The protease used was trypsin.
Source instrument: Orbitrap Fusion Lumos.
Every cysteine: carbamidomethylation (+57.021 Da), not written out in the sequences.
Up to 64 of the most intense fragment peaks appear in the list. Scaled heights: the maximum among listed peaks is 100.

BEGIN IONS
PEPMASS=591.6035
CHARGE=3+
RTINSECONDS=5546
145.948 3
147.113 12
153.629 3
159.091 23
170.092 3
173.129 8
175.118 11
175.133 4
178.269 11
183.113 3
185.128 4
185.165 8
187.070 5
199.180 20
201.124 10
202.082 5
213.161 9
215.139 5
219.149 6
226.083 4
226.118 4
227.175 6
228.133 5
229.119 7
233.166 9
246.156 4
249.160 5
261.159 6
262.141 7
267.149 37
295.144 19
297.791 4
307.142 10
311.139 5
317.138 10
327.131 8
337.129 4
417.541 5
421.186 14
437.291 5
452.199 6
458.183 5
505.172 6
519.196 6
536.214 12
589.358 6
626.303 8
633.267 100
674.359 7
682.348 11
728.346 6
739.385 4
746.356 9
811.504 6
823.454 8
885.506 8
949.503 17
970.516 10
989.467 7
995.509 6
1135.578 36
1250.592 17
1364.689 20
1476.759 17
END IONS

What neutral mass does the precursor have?
1771.789 Da = 3 × (m/z − 1.00728).

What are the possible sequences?
NSTYFVEWIPDNCK [confident, 99%]

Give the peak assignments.
147.113 y(1), 159.091 imm. W, 202.082 b(2), 307.142 y(2), 317.138 y(5) 2+, 327.131 internal-PDN, 421.186 y(3), 536.214 y(4), 633.267 y(5), 728.346 y(6)-H2O, 746.356 y(6)

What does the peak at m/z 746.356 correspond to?
The ion y(6) accounts for m/z 746.356: the last 6 residues (IPDNCK), charge 1+.

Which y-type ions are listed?
y1, y2, y3, y4, y5 and y6.

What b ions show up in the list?
b2.